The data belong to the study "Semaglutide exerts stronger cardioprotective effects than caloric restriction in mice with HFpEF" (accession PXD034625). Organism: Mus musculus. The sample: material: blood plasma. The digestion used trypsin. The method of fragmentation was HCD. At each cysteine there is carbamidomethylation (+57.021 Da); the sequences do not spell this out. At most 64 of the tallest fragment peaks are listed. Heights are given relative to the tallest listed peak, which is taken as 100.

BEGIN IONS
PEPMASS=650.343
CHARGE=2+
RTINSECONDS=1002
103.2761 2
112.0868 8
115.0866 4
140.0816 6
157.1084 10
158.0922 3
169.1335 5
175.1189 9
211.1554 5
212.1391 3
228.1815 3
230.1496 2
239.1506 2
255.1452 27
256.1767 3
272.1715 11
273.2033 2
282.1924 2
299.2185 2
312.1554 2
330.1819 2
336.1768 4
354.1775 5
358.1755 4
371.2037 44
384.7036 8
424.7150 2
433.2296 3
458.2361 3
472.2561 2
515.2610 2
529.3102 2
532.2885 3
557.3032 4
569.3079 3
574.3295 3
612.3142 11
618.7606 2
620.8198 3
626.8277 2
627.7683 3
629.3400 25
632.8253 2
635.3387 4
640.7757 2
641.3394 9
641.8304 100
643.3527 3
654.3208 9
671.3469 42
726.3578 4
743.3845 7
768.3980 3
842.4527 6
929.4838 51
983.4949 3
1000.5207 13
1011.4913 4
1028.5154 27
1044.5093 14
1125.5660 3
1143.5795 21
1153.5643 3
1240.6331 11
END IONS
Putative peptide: RVDSVNPPYPR (99%)
Calculated mass: 1298.6731 Da; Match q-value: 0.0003; Protein: Vitronectin (Vtn, P29788); Location: 454-464; Organism: Mus musculus
Fragment assignments:
ion	m/z
y1	175.1189
y2	272.1715
y4	532.2885
y5	629.3400
y6	743.3845
y7	842.4527
y8	929.4838
y9	1044.5093
y10	1143.5795
b2	256.1767
b3	371.2037
b4	458.2361
b5	557.3032
b6	671.3469
b6^2	336.1768
b7	768.3980
b7^2	384.7036
b8^2	433.2296
b9	1028.5154
b10	1125.5660
y1-H2O	157.1084
y1-NH3	158.0922
y2-NH3	255.1452
y4-NH3	515.2610
y5-NH3	612.3142
y6-NH3	726.3578
b2-NH3	239.1506
b3-NH3	354.1775
b6-NH3	654.3208
b8-NH3^2	424.7150
b9-NH3	1011.4913
a2	228.1815
a5	529.3102
a6	643.3527
a9	1000.5207
prec-H2O^2	641.3394
prec-NH3^2	641.8304
int. PPY	358.1755
R-NH3 immonium	112.0868